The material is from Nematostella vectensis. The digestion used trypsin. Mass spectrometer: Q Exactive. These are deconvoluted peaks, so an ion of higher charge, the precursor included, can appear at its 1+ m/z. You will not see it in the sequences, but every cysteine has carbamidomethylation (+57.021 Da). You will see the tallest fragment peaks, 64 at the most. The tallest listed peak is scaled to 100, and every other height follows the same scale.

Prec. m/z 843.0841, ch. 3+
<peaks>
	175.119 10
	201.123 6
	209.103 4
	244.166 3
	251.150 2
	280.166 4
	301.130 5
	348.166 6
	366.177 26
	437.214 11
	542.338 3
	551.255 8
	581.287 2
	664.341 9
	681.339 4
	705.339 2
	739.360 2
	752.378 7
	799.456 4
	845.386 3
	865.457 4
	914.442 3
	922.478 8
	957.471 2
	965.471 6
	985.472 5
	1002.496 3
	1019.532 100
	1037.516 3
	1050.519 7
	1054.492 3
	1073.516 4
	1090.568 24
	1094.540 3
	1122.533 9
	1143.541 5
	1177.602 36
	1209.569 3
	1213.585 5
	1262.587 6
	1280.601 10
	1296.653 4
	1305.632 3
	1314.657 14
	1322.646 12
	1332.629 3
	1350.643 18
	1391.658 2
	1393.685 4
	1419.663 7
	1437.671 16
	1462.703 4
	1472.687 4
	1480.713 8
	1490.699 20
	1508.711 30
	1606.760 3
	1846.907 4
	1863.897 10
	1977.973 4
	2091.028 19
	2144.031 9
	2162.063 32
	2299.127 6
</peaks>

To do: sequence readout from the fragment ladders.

The precursor's neutral mass is 2526.230 Da, given m/z 843.0841 and charge 3+.

y ions read from the C-terminal end; the starting point is water plus a proton (19.018):
y1 175.119: +156.101 = R
y(n) 681.339: +506.220 = a gap of unknown composition
y(n) 752.378: +71.039 = A
y(n) 865.457: +113.079 = L/I
y(n) 922.478: +57.021 = G
y(n) 1019.532: +97.054 = P
y(n) 1090.568: +71.036 = A
y(n) 1177.602: +87.034 = S
y(n) 1314.657: +137.055 = H
y(n) 1606.760: +292.103 = a gap consistent with E + Y
y(n) 1863.897: +257.137 = a gap consistent with E + K, or R + T
y(n) 2162.063: +298.166 = a gap of unknown composition
y(n) 2299.127: +137.064 = H
The last y ion falls 228.11 short of MH+, which corresponds to a gap consistent with D + L/I, or E + V, or M + P

Stepping through the b ions from the N-terminus, beginning from a proton (1.007):
b(n) 366.177: +365.170 = a gap of unknown composition
b(n) 437.214: +71.037 = A
b(n) 551.255: +114.041 = N
b(n) 664.341: +113.086 = L/I
b(n) 1050.519: +386.178 = a gap of unknown composition
b(n) 1213.585: +163.066 = Y
b(n) 1350.643: +137.058 = H
b(n) 1437.671: +87.028 = S
b(n) 1508.711: +71.040 = A
b(n) 1846.907: +338.196 = a gap of unknown composition
b(n) 2091.028: +244.121 = a gap consistent with F + P, or L/I + M
How far from the last b ion to MH+ minus water? 418.20 = a gap of unknown composition

Across the two ladders, b 1050.519 to the complement of y 1606.760: 129.03 = E
Across the two ladders, b 2091.028 to the complement of y 175.119: 262.10 = a gap consistent with D + F, or M + M

These singly charged ions give only part of the sequence: [228.11]HANL[257.137]EYHSAPGLA[244.121][262.10]R. Any L could be I.

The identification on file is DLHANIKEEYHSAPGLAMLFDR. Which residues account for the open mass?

- DL: calculated 228.111, observed 228.11
- KE: calculated 257.138, observed 257.137
- ML: calculated 244.125, observed 244.121
- FD: calculated 262.095, observed 262.10
Total: 2526.233 Da calculated, 2526.230 Da from the precursor.

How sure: 99%
Peak labels:
175.119: y1
201.123: a2
209.103: internal-HA
251.150: internal-LH
301.130: internal-YH
348.166: b3-H2O
366.177: b3
437.214: b4
551.255: b5
664.341: b6
681.339: y5
739.360: y13++
752.378: y6
865.457: y7
922.478: y8
1002.496: y9-NH3
1019.532: y9
1037.516: b19-NH3++
1050.519: b9
1090.568: y10
1177.602: y11
1213.585: b10
1296.653: y12-H2O
1314.657: y12
1322.646: a11
1332.629: b11-H2O
1350.643: b11
1419.663: b12-H2O
1437.671: b12
1480.713: a13
1490.699: b13-H2O
1508.711: b13
1606.760: y14
1846.907: b17
1863.897: y16
2091.028: b19
2162.063: y19
2299.127: y20